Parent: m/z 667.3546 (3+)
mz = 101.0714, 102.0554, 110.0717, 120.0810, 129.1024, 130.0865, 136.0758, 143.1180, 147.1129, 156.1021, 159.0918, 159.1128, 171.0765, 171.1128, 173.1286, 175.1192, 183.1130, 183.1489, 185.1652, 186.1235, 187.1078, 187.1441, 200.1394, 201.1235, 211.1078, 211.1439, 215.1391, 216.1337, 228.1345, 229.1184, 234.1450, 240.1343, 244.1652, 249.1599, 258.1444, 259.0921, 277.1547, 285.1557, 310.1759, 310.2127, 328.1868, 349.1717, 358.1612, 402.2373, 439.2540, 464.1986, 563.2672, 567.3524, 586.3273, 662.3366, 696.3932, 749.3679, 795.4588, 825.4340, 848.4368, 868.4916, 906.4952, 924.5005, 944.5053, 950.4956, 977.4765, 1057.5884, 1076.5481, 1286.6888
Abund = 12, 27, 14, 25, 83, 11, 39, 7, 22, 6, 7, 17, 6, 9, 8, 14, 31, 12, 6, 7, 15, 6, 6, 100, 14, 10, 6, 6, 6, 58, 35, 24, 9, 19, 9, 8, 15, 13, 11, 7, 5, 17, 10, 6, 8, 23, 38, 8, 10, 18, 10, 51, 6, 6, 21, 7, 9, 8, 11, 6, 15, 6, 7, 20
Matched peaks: y1+ at 147.1129 | y2+ at 234.1450 | y3+ at 349.1717 | y4+ at 464.1986 | y5+ at 563.2672 | y6+ at 662.3366 | y7+ at 749.3679 | y8+ at 848.4368 | y9+ at 977.4765 | y10+ at 1076.5481 | y12+ at 1286.6888 | b2+ at 229.1184 | b3+ at 328.1868 | b8+ at 924.5005 | y1-H2O+ at 129.1024 | y1-NH3+ at 130.0865 | y2-H2O+ at 216.1337 | b2-H2O+ at 211.1078 | b3-H2O+ at 310.1759 | b8-H2O+ at 906.4952 | a1+ at 102.0554 | a2+ at 201.1235 | int. VS-CO at 159.1128 | int. PI-CO at 183.1489 | int. VS at 187.1078 | int. PI at 211.1439 | int. EK-H2O at 240.1343 | int. EK at 258.1444 | int. EE at 259.0921 | int. PIV at 310.2127 | int. VEE at 358.1612 | int. PIVE at 439.2540
Best match: EVVEEKPIVEVSVVDDSK
Probability: 99%
Modifications: none
Formula: C87H146N20O33
Calculated monoisotopic mass: 1999.0361 Da
Error: +2.9 ppm
Intensity explained: 68%
Backbone bonds with an ion: 13 of 17
Source protein: Muscle-specific protein 300 kDa, isoform G (Msp300, M9MRJ4)

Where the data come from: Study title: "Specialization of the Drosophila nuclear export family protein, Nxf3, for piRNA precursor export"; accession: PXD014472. Sample origin: Drosophila melanogaster. Protease used: trypsin. The instrument in this experiment was Q Exactive HF; ions were fragmented by HCD.